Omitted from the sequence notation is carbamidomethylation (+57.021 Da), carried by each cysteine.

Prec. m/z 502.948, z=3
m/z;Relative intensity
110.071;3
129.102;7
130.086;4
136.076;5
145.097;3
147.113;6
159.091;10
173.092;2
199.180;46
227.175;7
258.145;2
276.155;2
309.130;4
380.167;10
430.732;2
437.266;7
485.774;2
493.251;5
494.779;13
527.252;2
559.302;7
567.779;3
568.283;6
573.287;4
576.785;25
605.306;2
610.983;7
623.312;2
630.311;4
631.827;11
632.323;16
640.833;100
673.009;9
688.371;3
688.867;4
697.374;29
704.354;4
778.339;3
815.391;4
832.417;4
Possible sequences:
1. LIYEDRVDRTVK (firm)
Calculated monoisotopic mass: 1505.8202 Da
Intensity explained: 68%
Cleavages seen: 6 of 11
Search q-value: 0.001
Source protein: Ankyrin-3 (ANK3, Q12955)
Position in protein: 2571-2582
Protein's organism: Homo sapiens
Measured neutral mass: 1505.822 Da
Order not shown by the fragments: R6-V11
Peak labels: 129.102 y1-H2O, 130.086 y1-NH3, 136.076 imm(Y), 147.113 y1, 199.180 a2, 227.175 b2, 437.266 y7++, 485.774 y8-H2O++, 494.779 y8++, 559.302 y9++, 631.827 y10-H2O++, 632.323 y10-NH3++, 640.833 y10++, 688.371 y11-H2O++, 688.867 y11-NH3++, 697.374 y11++

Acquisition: Organism of origin: Homo sapiens. Sample details: material: brain; extract: sarkosyl-insoluble fraction; clinical group: Parkinson's disease; method: label-free LC-MS/MS, Q Exactive Plus. Digested with trypsin. Method used for fragmentation: HCD.